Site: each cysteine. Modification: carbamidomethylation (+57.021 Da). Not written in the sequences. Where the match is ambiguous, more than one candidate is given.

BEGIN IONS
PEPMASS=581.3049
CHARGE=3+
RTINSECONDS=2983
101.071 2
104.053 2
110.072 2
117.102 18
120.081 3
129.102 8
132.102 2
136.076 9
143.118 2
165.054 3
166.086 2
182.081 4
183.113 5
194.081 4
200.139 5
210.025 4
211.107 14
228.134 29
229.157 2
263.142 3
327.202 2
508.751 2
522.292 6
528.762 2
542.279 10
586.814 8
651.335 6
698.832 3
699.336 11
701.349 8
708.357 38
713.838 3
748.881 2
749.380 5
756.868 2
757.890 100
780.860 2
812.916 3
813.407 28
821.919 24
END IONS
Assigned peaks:
101.071: Q immonium
104.053: M immonium
132.102: y1
200.139: a2
211.107: b2-NH3
228.134: b2
263.142: y2
327.202: b3
522.292: y9²⁺
586.814: y10²⁺
651.335: y11²⁺
699.336: b6
708.357: y12²⁺
748.881: y13-H2O²⁺
749.380: y13-NH3²⁺
757.890: y13²⁺
812.916: y14-H2O²⁺
813.407: y14-NH3²⁺
821.919: y14²⁺
Hits: {"VQVNEETGNRRPVML": "99%"}
Molecular formula: C72H124N24O24S
Calculated mass: 1740.8941 Da
Cleavages seen: 8 of 14
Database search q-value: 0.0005
Source protein: E3 ubiquitin-protein ligase HUWE1 (HUWE1, Q7Z6Z7)
Protein's organism: Homo sapiens
Measured neutral mass: 1740.893 Da
Specificity: one end was not made by the enzyme

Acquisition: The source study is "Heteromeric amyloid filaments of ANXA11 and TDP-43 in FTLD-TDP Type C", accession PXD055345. Derived from Homo sapiens. The proteins underwent chymotrypsin digestion. Acquired on Q Exactive Plus with HCD.